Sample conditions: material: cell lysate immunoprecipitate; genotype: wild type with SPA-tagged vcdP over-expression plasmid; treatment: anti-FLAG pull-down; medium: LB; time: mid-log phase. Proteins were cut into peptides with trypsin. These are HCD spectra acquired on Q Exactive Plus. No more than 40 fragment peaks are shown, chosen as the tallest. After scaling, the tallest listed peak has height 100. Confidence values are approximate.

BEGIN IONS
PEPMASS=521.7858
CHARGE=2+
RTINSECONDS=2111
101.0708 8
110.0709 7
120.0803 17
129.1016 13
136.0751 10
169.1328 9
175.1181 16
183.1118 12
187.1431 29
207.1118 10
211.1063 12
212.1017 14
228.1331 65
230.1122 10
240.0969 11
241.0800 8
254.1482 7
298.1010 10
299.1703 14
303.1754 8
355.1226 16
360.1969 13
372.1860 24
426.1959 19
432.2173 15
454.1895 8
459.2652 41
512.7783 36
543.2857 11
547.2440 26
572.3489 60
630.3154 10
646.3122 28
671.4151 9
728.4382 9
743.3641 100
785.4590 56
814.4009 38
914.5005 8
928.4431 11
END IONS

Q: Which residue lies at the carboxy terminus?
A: R = arginine.

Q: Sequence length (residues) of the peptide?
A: Residues: 10.

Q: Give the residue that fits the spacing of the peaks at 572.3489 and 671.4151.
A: Here the gap is 99.0662, a match for valine (V) with its residue mass of 99.0684.

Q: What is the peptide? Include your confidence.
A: QEGGVIVNAR
Conf.: very strong

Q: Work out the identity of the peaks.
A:
101.07 a1
175.12 y1
230.11 a2
240.10 b2-H2O
241.08 b2-NH3
298.10 b3-NH3
355.12 b4-NH3
360.20 y3
454.19 b5-NH3
459.27 y4
512.78 parent-H2O^2
572.35 y5
671.42 y6
728.44 y7
785.46 y8
914.50 y9

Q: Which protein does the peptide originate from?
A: FlgO domain-containing protein (VC_2207, Q9KQ00), residues 157 to 166.

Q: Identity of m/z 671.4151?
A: The identity of the m/z 671.4151 peak is y6: the last 6 residues (VIVNAR), charge 1+.

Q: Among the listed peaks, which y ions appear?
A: y1, y3, y4, y5, y6, y7, y8 and y9.

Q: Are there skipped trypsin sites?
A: There are none.